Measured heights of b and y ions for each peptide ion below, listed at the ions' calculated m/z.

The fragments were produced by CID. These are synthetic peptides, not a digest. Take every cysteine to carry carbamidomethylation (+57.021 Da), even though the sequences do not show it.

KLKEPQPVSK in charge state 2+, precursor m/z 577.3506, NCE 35
(234.145, 13) <y2>
(242.186, 11) <b2>
(333.213, 2) <y3>
(362.721, 1) <b6(2+)>
(370.281, 12) <b3>
(392.714, 1) <y7(2+)>
(411.248, 3) <b7(2+)>
(430.266, 44) <y4>
(456.761, 35) <y8(2+)>
(460.782, 5) <b8(2+)>
(499.324, 25) <b4>
(504.298, 8) <b9(2+)>
(513.303, 43) <y9(2+)>
(558.325, 4) <y5>
(596.377, 2) <b5>
(655.377, 100) <y6>
(724.435, 20) <b6>
(784.420, 32) <y7>
(821.488, 1) <b7>
(912.515, 50) <y8>
(920.556, 29) <b8>
(1007.588, 8) <b9>
(1025.599, 31) <y9>

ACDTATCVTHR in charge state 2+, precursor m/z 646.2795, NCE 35
(232.075, 8) <b2>
(312.178, 16) <y2>
(347.102, 2) <b3>
(387.190, 4) <y6(2+)>
(413.226, 48) <y3>
(422.708, 3) <y7(2+)>
(448.150, 11) <b4>
(473.232, 11) <y8(2+)>
(512.294, 23) <y4>
(519.187, 11) <b5>
(530.746, 30) <y9(2+)>
(559.224, 4) <b10(2+)>
(610.761, 36) <y10(2+)>
(620.234, 30) <b6>
(672.325, 34) <y5>
(773.372, 100) <y6>
(780.265, 2) <b7>
(844.409, 46) <y7>
(879.333, 4) <b8>
(945.457, 22) <y8>
(980.381, 3) <b9>
(1060.484, 24) <y9>
(1117.440, 13) <b10>
(1220.515, 1) <y10>

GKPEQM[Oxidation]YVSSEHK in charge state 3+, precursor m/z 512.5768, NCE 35
(147.113, 1) <y1>
(186.124, 15) <b2>
(207.111, 1) <y3(2+)>
(250.627, 1) <y4(2+)>
(270.642, 1) <b5(2+)>
(283.176, 1) <b3>
(284.172, 2) <y2>
(294.143, 3) <y5(2+)>
(343.677, 2) <y6(2+)>
(344.160, 2) <b6(2+)>
(412.219, 4) <b4>
(413.214, 1) <y3>
(425.692, 6) <b7(2+)>
(475.226, 3) <b8(2+)>
(498.726, 1) <y8(2+)>
(500.246, 6) <y4>
(518.742, 1) <b9(2+)>
(540.278, 1) <b5>
(562.756, 1) <y9(2+)>
(587.278, 45) <y5>
(627.277, 2) <y10(2+)>
(675.803, 100) <y11(2+)>
(686.347, 8) <y6>
(687.313, 5) <b6>
(695.309, 5) <b12(2+)>
(849.410, 2) <y7>
(850.376, 6) <b7>
(949.445, 1) <b8>
(996.445, 1) <y8>
(1036.477, 1) <b9>
(1123.509, 1) <b10>
(1124.504, 1) <y9>
(1252.551, 1) <b11>
(1253.547, 1) <y10>

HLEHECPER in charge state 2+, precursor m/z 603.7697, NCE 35
(175.119, 3) <y1>
(251.150, 36) <b2>
(380.193, 8) <b3>
(401.214, 10) <y3>
(403.666, 1) <b6(2+)>
(414.177, 7) <y6(2+)>
(452.193, 1) <b7(2+)>
(478.698, 1) <y7(2+)>
(516.714, 6) <b8(2+)>
(517.252, 6) <b4>
(535.240, 40) <y8(2+)>
(561.245, 28) <y4>
(646.294, 16) <b5>
(690.288, 14) <y5>
(806.325, 4) <b6>
(827.346, 56) <y6>
(903.378, 1) <b7>
(956.389, 100) <y7>
(1032.420, 11) <b8>
(1069.473, 12) <y8>

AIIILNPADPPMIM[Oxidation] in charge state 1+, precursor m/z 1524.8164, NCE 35
(507.231, 2) <y4>
(524.381, 1) <b5>
(604.283, 100) <y5>
(638.424, 3) <b6>
(719.310, 6) <y6>
(735.476, 1) <b7>
(790.347, 1) <y7>
(806.513, 2) <b8>
(887.400, 33) <y8>
(921.540, 15) <b9>
(1001.443, 9) <y9>
(1018.593, 2) <b10>
(1114.527, 2) <y10>
(1115.646, 1) <b11>
(1227.611, 1) <y11>
(1246.686, 9) <b12>
(1340.695, 1) <y12>
(1359.771, 35) <b13>

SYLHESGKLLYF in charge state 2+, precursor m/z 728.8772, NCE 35
(251.103, 3) <b2>
(329.150, 20) <y2>
(359.164, 1) <b6(2+)>
(364.187, 1) <b3>
(414.237, 1) <y7(2+)>
(442.234, 2) <y3>
(451.722, 1) <b8(2+)>
(501.246, 8) <b4>
(508.264, 4) <b9(2+)>
(547.287, 20) <y9(2+)>
(555.318, 2) <y4>
(564.806, 13) <b10(2+)>
(603.830, 14) <y10(2+)>
(630.288, 13) <b5>
(646.338, 100) <b11(2+)>
(683.413, 5) <y5>
(685.361, 2) <y11(2+)>
(717.320, 7) <b6>
(740.434, 3) <y6>
(774.342, 4) <b7>
(827.466, 11) <y7>
(902.437, 7) <b8>
(956.509, 10) <y8>
(1015.521, 6) <b9>
(1093.568, 6) <y9>
(1128.605, 33) <b10>
(1206.652, 1) <y10>
(1291.668, 2) <b11>

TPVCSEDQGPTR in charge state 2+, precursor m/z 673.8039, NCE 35
(199.108, 3) <b2>
(276.167, 1) <y2>
(298.176, 21) <b3>
(337.167, 1) <y6(2+)>
(373.219, 12) <y3>
(430.241, 42) <y4>
(445.204, 1) <y8(2+)>
(458.207, 16) <b4>
(525.219, 8) <y9(2+)>
(545.239, 5) <b5>
(558.299, 92) <y5>
(574.754, 24) <y10(2+)>
(623.280, 87) <y11(2+)>
(674.281, 1) <b6>
(789.308, 50) <b7>
(802.369, 27) <y7>
(889.401, 100) <y8>
(917.367, 8) <b8>
(974.388, 3) <b9>
(1049.432, 99) <y9>
(1071.441, 1) <b10>
(1148.500, 32) <y10>
(1172.489, 2) <b11>
(1245.553, 1) <y11>

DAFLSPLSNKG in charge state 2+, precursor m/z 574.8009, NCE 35
(187.071, 4) <b2>
(204.134, 2) <y2>
(259.650, 1) <y5(2+)>
(308.177, 1) <y6(2+)>
(318.177, 3) <y3>
(334.140, 50) <b3>
(351.693, 1) <y7(2+)>
(405.209, 17) <y4>
(408.235, 1) <y8(2+)>
(447.224, 43) <b4>
(481.769, 53) <y9(2+)>
(517.287, 9) <y10(2+)>
(518.293, 2) <y5>
(534.256, 40) <b5>
(537.285, 12) <b10(2+)>
(615.346, 57) <y6>
(631.309, 1) <b6>
(702.378, 100) <y7>
(744.393, 14) <b7>
(815.462, 43) <y8>
(831.425, 4) <b8>
(945.468, 6) <b9>
(962.531, 9) <y9>
(1033.568, 1) <y10>
(1073.563, 1) <b10>

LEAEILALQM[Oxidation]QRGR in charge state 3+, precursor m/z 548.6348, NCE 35
(175.119, 1) <y1>
(194.624, 1) <y3(2+)>
(232.140, 1) <y2>
(243.134, 94) <b2>
(258.654, 1) <y4(2+)>
(314.171, 18) <b3>
(332.171, 5) <y5(2+)>
(443.214, 21) <b4>
(516.300, 2) <y4>
(556.298, 9) <b5>
(601.345, 59) <y10(2+)>
(663.336, 1) <y5>
(665.867, 57) <y11(2+)>
(669.382, 43) <b6>
(735.393, 1) <b13(2+)>
(740.419, 8) <b7>
(765.906, 100) <y13(2+)>
(791.394, 1) <y6>
(853.503, 4) <b8>
(904.478, 1) <y7>
(981.562, 1) <b9>
(1128.597, 1) <b10>
(1256.656, 1) <b11>

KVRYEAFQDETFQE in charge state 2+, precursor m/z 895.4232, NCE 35
(276.119, 9) <y2>
(384.272, 4) <b3>
(423.187, 6) <y3>
(511.775, 1) <b8(2+)>
(524.235, 4) <y4>
(547.335, 3) <b4>
(569.288, 5) <b9(2+)>
(633.809, 4) <b10(2+)>
(653.278, 7) <y5>
(676.378, 22) <b5>
(684.333, 10) <b11(2+)>
(747.415, 19) <b6>
(757.867, 30) <b12(2+)>
(768.305, 4) <y6>
(781.842, 1) <y12(2+)>
(821.897, 100) <b13(2+)>
(831.376, 11) <y13(2+)>
(894.483, 1) <b7>
(896.363, 1) <y7>
(1022.542, 32) <b8>
(1043.432, 5) <y8>
(1114.469, 4) <y9>
(1137.569, 52) <b9>
(1243.511, 1) <y10>
(1266.611, 26) <b10>
(1367.659, 14) <b11>
(1406.575, 2) <y11>
(1514.727, 27) <b12>
(1562.676, 4) <y12>
(1642.786, 1) <b13>
(1661.744, 2) <y13>

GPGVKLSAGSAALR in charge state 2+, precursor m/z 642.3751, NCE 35
(212.103, 5) <b3>
(288.203, 3) <y2>
(311.171, 20) <b4>
(320.195, 1) <b7(2+)>
(323.188, 2) <y7(2+)>
(359.240, 6) <y3>
(384.224, 2) <b9(2+)>
(423.246, 4) <y9(2+)>
(430.277, 6) <y4>
(439.266, 9) <b5>
(463.259, 5) <b11(2+)>
(487.293, 26) <y10(2+)>
(517.309, 8) <y5>
(536.827, 17) <y11(2+)>
(552.350, 20) <b6>
(555.319, 7) <b13(2+)>
(565.338, 14) <y12(2+)>
(574.331, 27) <y6>
(613.864, 15) <y13(2+)>
(645.368, 6) <y7>
(710.420, 12) <b8>
(732.400, 84) <y8>
(767.441, 5) <b9>
(845.484, 100) <y9>
(854.473, 5) <b10>
(925.510, 6) <b11>
(973.579, 46) <y10>
(996.547, 4) <b12>
(1072.647, 4) <y11>
(1109.631, 15) <b13>
(1129.669, 3) <y12>

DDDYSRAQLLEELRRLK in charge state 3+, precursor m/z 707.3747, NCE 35
(208.653, 1) <y3(2+)>
(231.061, 6) <b2>
(260.197, 8) <y2>
(343.245, 35) <y5(2+)>
(346.088, 11) <b3>
(407.767, 12) <y6(2+)>
(412.164, 2) <b7(2+)>
(416.298, 7) <y3>
(472.288, 3) <y7(2+)>
(476.194, 11) <b8(2+)>
(509.151, 3) <b4>
(528.830, 10) <y8(2+)>
(572.399, 11) <y4>
(585.372, 21) <y9(2+)>
(649.401, 100) <y10(2+)>
(653.799, 16) <b11(2+)>
(685.483, 77) <y5>
(718.320, 3) <b12(2+)>
(752.285, 13) <b6>
(762.970, 4) <y12(2+)>
(774.862, 8) <b13(2+)>
(806.486, 9) <y13(2+)>
(814.526, 12) <y6>
(823.322, 29) <b7>
(852.913, 25) <b14(2+)>
(888.018, 29) <y14(2+)>
(930.964, 22) <b15(2+)>
(943.568, 43) <y7>
(945.531, 25) <y15(2+)>
(951.380, 21) <b8>
(987.506, 40) <b16(2+)>
(1056.652, 7) <y8>
(1064.464, 9) <b9>
(1169.736, 4) <y9>
(1177.548, 5) <b10>
(1306.591, 9) <b11>
(1435.634, 4) <b12>
(1548.718, 1) <b13>

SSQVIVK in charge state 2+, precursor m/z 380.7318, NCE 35
(147.113, 40) <y1>
(175.071, 39) <b2>
(246.181, 25) <y2>
(293.700, 12) <y5(2+)>
(303.130, 13) <b3>
(337.216, 13) <y6(2+)>
(359.265, 23) <y3>
(402.198, 14) <b4>
(458.334, 31) <y4>
(515.282, 31) <b5>
(586.392, 100) <y5>
(614.351, 39) <b6>
(673.424, 7) <y6>

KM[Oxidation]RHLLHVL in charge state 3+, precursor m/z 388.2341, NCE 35
(132.102, 7) <y1>
(216.623, 1) <b3(2+)>
(231.170, 12) <y2>
(276.138, 1) <b2>
(285.152, 2) <b4(2+)>
(297.702, 1) <y5(2+)>
(341.694, 1) <b5(2+)>
(366.232, 2) <y6(2+)>
(368.229, 2) <y3>
(398.237, 1) <b6(2+)>
(432.239, 1) <b3>
(444.282, 6) <y7(2+)>
(466.766, 100) <b7(2+)>
(481.313, 1) <y4>
(516.300, 53) <b8(2+)>
(517.800, 9) <y8(2+)>
(569.298, 1) <b4>
(594.397, 1) <y5>
(682.382, 1) <b5>
(731.456, 1) <y6>
(795.466, 1) <b6>
(932.525, 1) <b7>